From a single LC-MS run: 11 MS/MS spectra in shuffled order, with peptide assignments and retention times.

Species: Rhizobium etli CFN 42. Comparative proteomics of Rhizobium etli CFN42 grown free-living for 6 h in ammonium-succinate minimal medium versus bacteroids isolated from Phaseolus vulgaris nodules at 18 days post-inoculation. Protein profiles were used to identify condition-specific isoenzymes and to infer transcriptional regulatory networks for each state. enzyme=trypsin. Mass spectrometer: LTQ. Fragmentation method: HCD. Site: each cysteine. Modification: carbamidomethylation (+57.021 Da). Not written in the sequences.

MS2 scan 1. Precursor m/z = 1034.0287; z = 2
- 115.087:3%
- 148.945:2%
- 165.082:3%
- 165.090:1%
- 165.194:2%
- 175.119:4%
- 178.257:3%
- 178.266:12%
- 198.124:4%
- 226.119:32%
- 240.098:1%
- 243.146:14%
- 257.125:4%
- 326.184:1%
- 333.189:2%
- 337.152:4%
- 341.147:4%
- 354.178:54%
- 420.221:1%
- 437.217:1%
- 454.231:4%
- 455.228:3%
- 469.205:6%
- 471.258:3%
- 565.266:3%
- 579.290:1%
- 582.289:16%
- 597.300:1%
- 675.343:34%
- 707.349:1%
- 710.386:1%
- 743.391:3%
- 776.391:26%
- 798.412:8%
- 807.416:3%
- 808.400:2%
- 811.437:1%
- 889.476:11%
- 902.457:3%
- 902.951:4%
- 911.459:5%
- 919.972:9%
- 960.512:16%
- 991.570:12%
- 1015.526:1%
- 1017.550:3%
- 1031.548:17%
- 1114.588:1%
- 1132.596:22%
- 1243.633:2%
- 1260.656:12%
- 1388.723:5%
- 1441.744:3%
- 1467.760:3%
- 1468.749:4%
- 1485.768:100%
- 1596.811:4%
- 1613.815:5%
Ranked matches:
#1 LDPQQPQQTAALTPSASSAR (99%)
Ion assignments: y1 at 175.119 | internal PQ-CO at 198.124 | internal PQ at 226.119 | internal QQ at 257.125 | y3 at 333.189 | internal DPQ at 341.147 | internal PQQ at 354.178 | y4 at 420.221 | b4 at 454.231 | internal PQQT at 455.228 | internal DPQQ at 469.205 | b5-NH3 at 565.266 | internal PQQPQ at 579.290 | b5 at 582.289 | internal PQQTAA at 597.300 | y7 at 675.343 | internal PQQPQQ at 707.349 | y15²⁺ at 743.391 | y8 at 776.391 | y16-H2O²⁺ at 798.412 | y16²⁺ at 807.416 | y9 at 889.476 | y18-NH3²⁺ at 911.459 | y18²⁺ at 919.972 | y10 at 960.512 | y11 at 1031.548 | y12-H2O at 1114.588 | y12 at 1132.596 | y13-NH3 at 1243.633 | y13 at 1260.656 | y14 at 1388.723 | y15-H2O at 1467.760 | y15-NH3 at 1468.749 | y15 at 1485.768 | y16-NH3 at 1596.811 | y16 at 1613.815
RT (min): 83.8

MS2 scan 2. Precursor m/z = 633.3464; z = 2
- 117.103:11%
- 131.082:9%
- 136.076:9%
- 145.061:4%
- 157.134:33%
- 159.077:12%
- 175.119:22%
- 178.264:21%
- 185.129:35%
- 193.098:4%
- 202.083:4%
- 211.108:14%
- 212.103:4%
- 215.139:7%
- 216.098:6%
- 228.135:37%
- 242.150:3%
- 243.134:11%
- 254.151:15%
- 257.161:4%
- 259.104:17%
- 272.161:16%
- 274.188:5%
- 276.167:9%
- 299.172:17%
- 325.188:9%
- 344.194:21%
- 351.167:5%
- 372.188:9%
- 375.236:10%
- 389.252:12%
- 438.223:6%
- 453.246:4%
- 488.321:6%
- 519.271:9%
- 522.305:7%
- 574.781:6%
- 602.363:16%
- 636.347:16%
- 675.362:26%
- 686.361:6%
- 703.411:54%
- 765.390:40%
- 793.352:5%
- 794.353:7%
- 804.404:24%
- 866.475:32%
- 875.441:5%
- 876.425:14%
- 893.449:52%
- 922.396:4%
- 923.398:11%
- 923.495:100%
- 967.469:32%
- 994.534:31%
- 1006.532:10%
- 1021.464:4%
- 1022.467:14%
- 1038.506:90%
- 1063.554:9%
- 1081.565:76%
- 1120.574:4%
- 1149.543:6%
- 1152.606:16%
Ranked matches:
#1 LASAGYTNVITR (99%)
Ion assignments: internal AS-CO at 131.082 | imm Y at 136.076 | a2 at 157.134 | internal AS at 159.077 | y1 at 175.119 | b2 at 185.129 | internal IT at 215.139 | internal TN at 216.098 | b3-H2O at 254.151 | b3 at 272.161 | y2 at 276.167 | b4-H2O at 325.188 | y3 at 389.252 | y8-H2O²⁺ at 453.246 | y4 at 488.321 | y5 at 602.363 | y6 at 703.411 | y7 at 866.475 | y8 at 923.495 | y9 at 994.534 | y10-H2O at 1063.554 | y10 at 1081.565 | y11 at 1152.606
Probably co-isolated: SGGGLQENFTVR/2 at m/z 632.82, with b2 at 145.061 | b3 at 202.083 | b4 at 259.104 | y2 at 274.188 | b5 at 372.188 | y3 at 375.236 | y4 at 522.305 | y5 at 636.347 | y6 at 765.390 | y7 at 893.449 | y8 at 1006.532 | y10 at 1120.574
RT (min): 81.8

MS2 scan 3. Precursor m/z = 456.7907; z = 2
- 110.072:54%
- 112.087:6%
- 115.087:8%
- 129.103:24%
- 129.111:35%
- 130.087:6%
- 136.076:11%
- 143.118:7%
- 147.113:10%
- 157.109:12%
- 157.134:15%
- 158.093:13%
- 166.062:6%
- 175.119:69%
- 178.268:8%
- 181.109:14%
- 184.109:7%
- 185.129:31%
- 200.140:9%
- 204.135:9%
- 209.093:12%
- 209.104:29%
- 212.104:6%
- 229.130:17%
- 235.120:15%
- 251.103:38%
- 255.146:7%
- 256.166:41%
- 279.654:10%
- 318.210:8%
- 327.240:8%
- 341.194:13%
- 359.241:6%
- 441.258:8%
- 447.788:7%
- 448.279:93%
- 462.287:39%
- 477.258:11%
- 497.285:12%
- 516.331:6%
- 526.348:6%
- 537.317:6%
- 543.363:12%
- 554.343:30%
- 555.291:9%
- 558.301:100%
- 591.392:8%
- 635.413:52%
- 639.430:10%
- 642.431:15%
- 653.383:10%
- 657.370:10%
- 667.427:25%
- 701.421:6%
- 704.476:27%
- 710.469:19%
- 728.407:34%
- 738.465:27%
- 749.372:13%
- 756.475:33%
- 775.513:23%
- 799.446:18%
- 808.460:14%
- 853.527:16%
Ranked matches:
#1 RNVAIIAR (99%)
Ion assignments: imm R-NH3 at 112.087 | y1-H2O at 157.109 | y1-NH3 at 158.093 | y1 at 175.119 | y2-NH3 at 229.130 | y3 at 359.241 | b4 at 441.258 | precursor-H2O²⁺ at 447.788 | precursor-NH3²⁺ at 448.279 | a5 at 526.348 | b5-NH3 at 537.317 | y5 at 543.363 | b5 at 554.343 | a6 at 639.430 | y6 at 642.431 | b6 at 667.427 | a7 at 710.469 | b7 at 738.465 | y7 at 756.475
RT (min): 39.4

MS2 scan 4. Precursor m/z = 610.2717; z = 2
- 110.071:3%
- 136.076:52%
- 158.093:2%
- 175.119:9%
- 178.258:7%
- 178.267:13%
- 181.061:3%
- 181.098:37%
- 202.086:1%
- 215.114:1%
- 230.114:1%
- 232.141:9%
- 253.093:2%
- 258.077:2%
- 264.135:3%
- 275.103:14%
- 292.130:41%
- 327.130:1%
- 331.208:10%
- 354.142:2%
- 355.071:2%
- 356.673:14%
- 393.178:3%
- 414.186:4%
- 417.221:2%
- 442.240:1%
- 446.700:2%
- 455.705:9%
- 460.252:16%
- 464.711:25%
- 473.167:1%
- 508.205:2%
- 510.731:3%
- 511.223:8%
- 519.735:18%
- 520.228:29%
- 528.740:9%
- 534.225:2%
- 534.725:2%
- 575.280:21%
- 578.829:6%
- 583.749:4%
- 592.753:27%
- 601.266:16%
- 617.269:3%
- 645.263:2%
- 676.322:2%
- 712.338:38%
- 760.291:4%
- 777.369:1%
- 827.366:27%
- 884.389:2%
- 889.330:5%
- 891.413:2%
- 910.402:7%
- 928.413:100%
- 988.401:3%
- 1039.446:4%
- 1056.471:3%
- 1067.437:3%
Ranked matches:
#1 YQTDHDEVGR (99%)
Ion assignments: imm H at 110.071 | imm Y at 136.076 | y1-NH3 at 158.093 | y1 at 175.119 | y2-NH3 at 215.114 | internal QT at 230.114 | y2 at 232.141 | internal DH at 253.093 | a2 at 264.135 | b2-NH3 at 275.103 | b2 at 292.130 | y3 at 331.208 | internal TDH at 354.142 | y6²⁺ at 356.673 | b3 at 393.178 | y7²⁺ at 414.186 | y4-H2O at 442.240 | y8-H2O²⁺ at 455.705 | y4 at 460.252 | y8²⁺ at 464.711 | b4 at 508.205 | y9-H2O²⁺ at 519.735 | y9-NH3²⁺ at 520.228 | y9²⁺ at 528.740 | y5 at 575.280 | precursor-H2O²⁺ at 601.266 | a5 at 617.269 | b5 at 645.263 | y6 at 712.338 | b6 at 760.291 | y7 at 827.366 | b7 at 889.330 | y8-H2O at 910.402 | y8 at 928.413 | b8 at 988.401 | y9-NH3 at 1039.446 | y9 at 1056.471
RT (min): 28.4

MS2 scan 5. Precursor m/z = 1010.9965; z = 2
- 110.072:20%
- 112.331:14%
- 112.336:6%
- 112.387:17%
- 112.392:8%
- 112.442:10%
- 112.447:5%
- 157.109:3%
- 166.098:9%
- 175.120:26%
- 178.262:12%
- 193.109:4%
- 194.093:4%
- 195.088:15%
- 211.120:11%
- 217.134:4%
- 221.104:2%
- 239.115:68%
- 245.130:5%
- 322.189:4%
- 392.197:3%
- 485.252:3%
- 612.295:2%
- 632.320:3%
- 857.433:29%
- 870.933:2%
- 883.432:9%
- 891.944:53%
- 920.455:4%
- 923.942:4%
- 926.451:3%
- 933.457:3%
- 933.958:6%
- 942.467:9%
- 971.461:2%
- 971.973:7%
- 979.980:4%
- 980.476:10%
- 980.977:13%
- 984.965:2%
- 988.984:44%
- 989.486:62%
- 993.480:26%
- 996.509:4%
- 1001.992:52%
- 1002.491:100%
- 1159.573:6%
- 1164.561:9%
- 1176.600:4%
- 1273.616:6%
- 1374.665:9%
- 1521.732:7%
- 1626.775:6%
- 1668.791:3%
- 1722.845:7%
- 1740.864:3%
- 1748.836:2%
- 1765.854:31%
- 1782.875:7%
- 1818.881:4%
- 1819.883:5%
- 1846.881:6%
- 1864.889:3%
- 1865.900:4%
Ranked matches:
#1 HTPFFTNYRPQFYFR (99%)
Ion assignments: imm H at 110.072 | y1-H2O at 157.109 | y1 at 175.120 | a2 at 211.120 | internal PF-CO at 217.134 | b2-H2O at 221.104 | b2 at 239.115 | internal PF at 245.130 | y2 at 322.189 | internal PFF at 392.197 | y3 at 485.252 | b5-H2O at 612.295 | y4 at 632.320 | y6 at 857.433 | y13-NH3²⁺ at 883.432 | y13²⁺ at 891.944 | b14²⁺ at 923.942 | y14-H2O²⁺ at 933.457 | y14-NH3²⁺ at 933.958 | y14²⁺ at 942.467 | y7-NH3 at 996.509 | precursor-H2O²⁺ at 1001.992 | precursor-NH3²⁺ at 1002.491 | y8-NH3 at 1159.573 | b9 at 1164.561 | y8 at 1176.600 | y9-NH3 at 1273.616 | y10-NH3 at 1374.665 | y11-NH3 at 1521.732 | y12-NH3 at 1668.791 | y13-NH3 at 1765.854 | y13 at 1782.875 | a14 at 1818.881 | a14 13C at 1819.883 | b14 at 1846.881
RT (min): 126.6

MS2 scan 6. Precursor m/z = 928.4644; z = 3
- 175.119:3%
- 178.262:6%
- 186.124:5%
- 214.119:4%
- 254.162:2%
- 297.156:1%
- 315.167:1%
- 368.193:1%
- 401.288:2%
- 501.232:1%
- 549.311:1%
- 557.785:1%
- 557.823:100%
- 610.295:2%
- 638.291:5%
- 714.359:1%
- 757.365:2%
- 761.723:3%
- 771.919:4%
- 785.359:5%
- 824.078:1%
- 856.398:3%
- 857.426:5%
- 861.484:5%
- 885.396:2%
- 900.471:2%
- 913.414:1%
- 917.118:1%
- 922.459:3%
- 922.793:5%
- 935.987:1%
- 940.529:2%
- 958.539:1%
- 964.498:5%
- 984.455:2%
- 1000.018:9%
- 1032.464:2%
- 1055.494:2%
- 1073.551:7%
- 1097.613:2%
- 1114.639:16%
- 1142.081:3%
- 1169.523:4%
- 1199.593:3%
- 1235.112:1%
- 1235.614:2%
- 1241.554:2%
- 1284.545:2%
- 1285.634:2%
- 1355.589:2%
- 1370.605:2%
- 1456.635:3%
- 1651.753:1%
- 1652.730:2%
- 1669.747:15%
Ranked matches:
#1 NVTADHFAGAAADEIADPRPYAEILR (99%)
Ion assignments: y1 at 175.119 | a2 at 186.124 | b2 at 214.119 | internal PR at 254.162 | b3-H2O at 297.156 | b3 at 315.167 | b4-H2O at 368.193 | y3 at 401.288 | b5 at 501.232 | y9-NH3²⁺ at 549.311 | y9²⁺ at 557.823 | a6 at 610.295 | b6 at 638.291 | internal PRPYAE at 714.359 | a7 at 757.365 | y13²⁺ at 771.919 | b7 at 785.359 | b8 at 856.398 | y24³⁺ at 857.426 | y7 at 861.484 | y16²⁺ at 900.471 | b9 at 913.414 | precursor-H2O³⁺ at 922.459 | precursor-NH3³⁺ at 922.793 | y17²⁺ at 935.987 | y18²⁺ at 964.498 | b10 at 984.455 | y19²⁺ at 1000.018 | b11 at 1055.494 | y20²⁺ at 1073.551 | y9-NH3 at 1097.613 | y9 at 1114.639 | y21²⁺ at 1142.081 | y22²⁺ at 1199.593 | y23²⁺ at 1235.112 | y23²⁺ 13C at 1235.614 | b13 at 1241.554 | y24²⁺ at 1285.634 | b14 at 1370.605 | b17-NH3 at 1652.730 | b17 at 1669.747
RT (min): 139.9

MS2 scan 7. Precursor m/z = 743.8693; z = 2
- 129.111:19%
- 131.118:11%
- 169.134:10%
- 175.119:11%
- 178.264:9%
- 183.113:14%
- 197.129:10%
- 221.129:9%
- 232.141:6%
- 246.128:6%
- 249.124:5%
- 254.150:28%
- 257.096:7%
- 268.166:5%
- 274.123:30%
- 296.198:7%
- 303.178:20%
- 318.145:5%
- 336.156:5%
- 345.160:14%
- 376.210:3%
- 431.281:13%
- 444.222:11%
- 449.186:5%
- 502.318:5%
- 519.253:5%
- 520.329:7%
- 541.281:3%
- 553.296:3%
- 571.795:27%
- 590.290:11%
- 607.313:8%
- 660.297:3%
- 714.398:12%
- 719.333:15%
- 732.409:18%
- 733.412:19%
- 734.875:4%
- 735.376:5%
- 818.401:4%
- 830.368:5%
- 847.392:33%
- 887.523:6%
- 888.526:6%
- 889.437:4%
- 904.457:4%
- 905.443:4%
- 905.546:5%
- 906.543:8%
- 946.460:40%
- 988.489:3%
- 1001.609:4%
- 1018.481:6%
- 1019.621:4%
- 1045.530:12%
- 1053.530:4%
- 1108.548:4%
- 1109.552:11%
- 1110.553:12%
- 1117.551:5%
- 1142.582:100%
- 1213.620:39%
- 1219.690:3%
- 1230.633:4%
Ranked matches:
#1 LCAPVVQEATDGAR (99%)
Ion assignments: internal PV-CO at 169.134 | y1 at 175.119 | internal PV at 197.129 | a2 at 246.128 | internal APV at 268.166 | b2 at 274.123 | internal PVV at 296.198 | y3 at 303.178 | b3 at 345.160 | y5 at 519.253 | b5 at 541.281 | internal PVVQE at 553.296 | y11²⁺ at 571.795 | y6 at 590.290 | y12²⁺ at 607.313 | y7 at 719.333 | y8-NH3 at 830.368 | y8 at 847.392 | y9 at 946.460 | y10 at 1045.530 | y11 at 1142.582 | y12 at 1213.620
RT (min): 85.9

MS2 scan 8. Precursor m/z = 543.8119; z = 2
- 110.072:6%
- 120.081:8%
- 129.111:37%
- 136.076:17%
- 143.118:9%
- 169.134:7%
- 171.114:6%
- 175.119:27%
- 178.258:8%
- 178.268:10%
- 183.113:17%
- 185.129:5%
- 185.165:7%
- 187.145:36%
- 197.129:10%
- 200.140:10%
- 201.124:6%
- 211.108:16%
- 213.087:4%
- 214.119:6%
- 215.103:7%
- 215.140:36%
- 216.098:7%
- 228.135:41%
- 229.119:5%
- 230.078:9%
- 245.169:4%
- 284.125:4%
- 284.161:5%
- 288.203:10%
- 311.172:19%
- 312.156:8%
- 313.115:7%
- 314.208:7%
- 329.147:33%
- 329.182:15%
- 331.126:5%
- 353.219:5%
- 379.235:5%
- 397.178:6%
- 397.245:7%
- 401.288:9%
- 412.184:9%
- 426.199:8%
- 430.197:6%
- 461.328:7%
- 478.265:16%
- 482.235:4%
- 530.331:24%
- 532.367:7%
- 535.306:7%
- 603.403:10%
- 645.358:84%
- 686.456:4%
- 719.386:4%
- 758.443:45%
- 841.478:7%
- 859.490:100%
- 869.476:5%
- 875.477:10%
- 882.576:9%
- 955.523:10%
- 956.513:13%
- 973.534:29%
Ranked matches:
#1 LNTLDEILR (99%)
Ion assignments: y1 at 175.119 | internal TL-CO at 187.145 | internal TL-H2O at 197.129 | a2 at 200.140 | internal LD-CO at 201.124 | b2-NH3 at 211.108 | internal TL at 215.140 | internal NT at 216.098 | b2 at 228.135 | internal LD at 229.119 | y2 at 288.203 | b3-H2O at 311.172 | b3-NH3 at 312.156 | b3 at 329.182 | y3 at 401.288 | y8-H2O²⁺ at 478.265 | y4 at 530.331 | y5 at 645.358 | y6 at 758.443 | y7-H2O at 841.478 | y7 at 859.490 | y8-H2O at 955.523 | y8-NH3 at 956.513 | y8 at 973.534
RT (min): 124.2

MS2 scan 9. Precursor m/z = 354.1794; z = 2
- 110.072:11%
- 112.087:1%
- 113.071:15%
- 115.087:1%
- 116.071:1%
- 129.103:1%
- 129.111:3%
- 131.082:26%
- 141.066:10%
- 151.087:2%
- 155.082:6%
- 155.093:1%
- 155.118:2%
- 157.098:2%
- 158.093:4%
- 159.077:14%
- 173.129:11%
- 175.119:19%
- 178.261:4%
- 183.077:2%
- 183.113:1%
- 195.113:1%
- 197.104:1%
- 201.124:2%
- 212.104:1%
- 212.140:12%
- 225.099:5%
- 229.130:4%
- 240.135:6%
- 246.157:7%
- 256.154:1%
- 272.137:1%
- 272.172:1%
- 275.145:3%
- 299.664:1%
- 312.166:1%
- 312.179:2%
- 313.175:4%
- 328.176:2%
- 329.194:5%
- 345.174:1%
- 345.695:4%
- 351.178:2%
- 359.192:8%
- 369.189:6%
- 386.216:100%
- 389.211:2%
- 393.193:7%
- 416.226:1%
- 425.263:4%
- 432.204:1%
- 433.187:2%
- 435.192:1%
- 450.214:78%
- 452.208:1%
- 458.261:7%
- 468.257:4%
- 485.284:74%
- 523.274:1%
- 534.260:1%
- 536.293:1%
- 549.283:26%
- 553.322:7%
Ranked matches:
#1 GTVGM[Oxidation]AR (99%)
Ion assignments: imm R-NH3 at 112.087 | a2 at 131.082 | b2-H2O at 141.066 | y1-NH3 at 158.093 | b2 at 159.077 | y1 at 175.119 | y2-NH3 at 229.130 | b3-H2O at 240.135 | y2 at 246.157 | y5²⁺ at 275.145 | y3-CH4SO at 329.194 | precursor-H2O²⁺ at 345.174 | y4-CH4SO at 386.216 | y3 at 393.193 | y4-H2O at 432.204 | y4-NH3 at 433.187 | y4 at 450.214 | y5-CH4SO at 485.284 | y5 at 549.283
RT (min): 26.4

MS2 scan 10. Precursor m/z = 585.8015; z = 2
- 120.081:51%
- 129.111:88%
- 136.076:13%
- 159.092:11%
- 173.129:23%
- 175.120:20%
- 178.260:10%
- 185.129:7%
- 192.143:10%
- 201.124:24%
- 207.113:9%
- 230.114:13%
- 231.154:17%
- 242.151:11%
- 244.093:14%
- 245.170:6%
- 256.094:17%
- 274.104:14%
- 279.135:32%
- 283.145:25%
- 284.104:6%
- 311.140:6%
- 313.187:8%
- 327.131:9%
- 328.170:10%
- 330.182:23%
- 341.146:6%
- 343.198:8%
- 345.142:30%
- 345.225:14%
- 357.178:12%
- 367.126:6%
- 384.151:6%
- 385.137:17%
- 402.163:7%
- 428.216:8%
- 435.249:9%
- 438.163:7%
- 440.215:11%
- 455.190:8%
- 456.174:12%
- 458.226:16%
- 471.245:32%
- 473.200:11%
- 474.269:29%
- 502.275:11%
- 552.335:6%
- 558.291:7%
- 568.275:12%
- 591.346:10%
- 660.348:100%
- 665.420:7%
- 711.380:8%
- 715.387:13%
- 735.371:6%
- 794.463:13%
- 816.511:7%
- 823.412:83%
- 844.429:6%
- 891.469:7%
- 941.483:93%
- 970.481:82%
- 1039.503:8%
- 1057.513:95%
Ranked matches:
#1 ISFYWEAVR (99%)
Ion assignments: imm F at 120.081 | imm Y at 136.076 | imm W at 159.092 | a2 at 173.129 | y1 at 175.120 | b2 at 201.124 | internal FY-CO at 283.145 | internal FY at 311.140 | b3-H2O at 330.182 | y3 at 345.225 | y4 at 474.269 | y5 at 660.348 | y6 at 823.412 | y7 at 970.481 | y8-H2O at 1039.503 | y8 at 1057.513
RT (min): 136.0

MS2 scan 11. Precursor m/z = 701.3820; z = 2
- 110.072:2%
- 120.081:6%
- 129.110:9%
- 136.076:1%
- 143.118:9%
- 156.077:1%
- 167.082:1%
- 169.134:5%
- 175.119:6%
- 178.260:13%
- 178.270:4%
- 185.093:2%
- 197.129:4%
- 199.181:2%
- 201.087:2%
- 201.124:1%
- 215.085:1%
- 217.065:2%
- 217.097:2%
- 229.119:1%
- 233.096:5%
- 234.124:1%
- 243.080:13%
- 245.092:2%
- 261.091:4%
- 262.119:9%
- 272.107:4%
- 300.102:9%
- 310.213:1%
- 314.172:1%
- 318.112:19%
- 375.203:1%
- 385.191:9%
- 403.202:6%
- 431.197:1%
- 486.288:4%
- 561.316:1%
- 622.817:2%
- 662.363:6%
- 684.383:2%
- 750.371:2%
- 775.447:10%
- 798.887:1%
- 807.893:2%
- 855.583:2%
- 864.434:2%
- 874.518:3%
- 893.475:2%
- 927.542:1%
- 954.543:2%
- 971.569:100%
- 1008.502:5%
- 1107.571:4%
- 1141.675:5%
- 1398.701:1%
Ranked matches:
#1 EMGIPVITWTVR (99%)
Ion assignments: internal PV-CO at 169.134 | y1 at 175.119 | internal PV at 197.129 | internal TV at 201.124 | a2 at 233.096 | b2-H2O at 243.080 | b2 at 261.091 | b3-H2O at 300.102 | internal IPV at 310.213 | b3 at 318.112 | a4 at 403.202 | b4 at 431.197 | y8²⁺ at 486.288 | y4 at 561.316 | y5 at 662.363 | y6 at 775.447 | y7 at 874.518 | y8-NH3 at 954.543 | y8 at 971.569 | y10 at 1141.675
Probably co-isolated: FNIIDTPGHVDFTIEVER/3 at m/z 701.36, with b2 at 262.119 | b3 at 375.203 | y7 at 893.475 | y8 at 1008.502 | y9 at 1107.571 | y12 at 1398.701
RT (min): 164.9